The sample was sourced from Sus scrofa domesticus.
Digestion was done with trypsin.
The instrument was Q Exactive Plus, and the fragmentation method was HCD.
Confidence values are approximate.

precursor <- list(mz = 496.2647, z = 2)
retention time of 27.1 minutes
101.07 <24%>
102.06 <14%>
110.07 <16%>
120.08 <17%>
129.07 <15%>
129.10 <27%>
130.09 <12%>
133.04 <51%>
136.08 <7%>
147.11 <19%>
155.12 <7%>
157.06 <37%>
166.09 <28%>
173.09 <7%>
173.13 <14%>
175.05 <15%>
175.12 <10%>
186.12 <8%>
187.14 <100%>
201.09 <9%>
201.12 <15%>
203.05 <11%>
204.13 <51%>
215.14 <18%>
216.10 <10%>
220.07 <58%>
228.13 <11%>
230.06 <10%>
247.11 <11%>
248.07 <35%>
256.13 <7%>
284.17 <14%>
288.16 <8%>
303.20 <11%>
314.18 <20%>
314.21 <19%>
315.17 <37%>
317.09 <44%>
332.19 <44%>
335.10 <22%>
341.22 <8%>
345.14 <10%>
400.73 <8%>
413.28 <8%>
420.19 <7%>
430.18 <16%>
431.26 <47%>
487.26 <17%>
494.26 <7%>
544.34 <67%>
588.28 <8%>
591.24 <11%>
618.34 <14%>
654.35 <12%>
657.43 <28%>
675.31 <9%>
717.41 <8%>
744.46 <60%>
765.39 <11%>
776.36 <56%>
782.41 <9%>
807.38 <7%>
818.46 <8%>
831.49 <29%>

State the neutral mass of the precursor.
Neutral mass: 990.515 Da; formula: (m/z − 1.00728) × 2.

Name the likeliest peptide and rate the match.
C(+57.02)SSILVQGK, probability 99%

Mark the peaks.
mz,ion
101.07,imm(Q)
129.10,y1-H2O
130.09,y1-NH3
133.04,a1
147.11,y1
173.13,SI-CO internal
186.12,y2-H2O
201.12,SI internal
204.13,y2
220.07,a2
228.13,VQ internal
230.06,b2-H2O
248.07,b2
288.16,SSI internal
314.18,y3-H2O
314.21,SIL internal
315.17,y3-NH3
317.09,b3-H2O
332.19,y3
335.10,b3
341.22,LVQ internal
413.28,SILV internal
430.18,b4-H2O
431.26,y4
487.26,p-H2O(2+)
544.34,y5
657.43,y6
744.46,y7
831.49,y8

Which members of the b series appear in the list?
b2 and b3.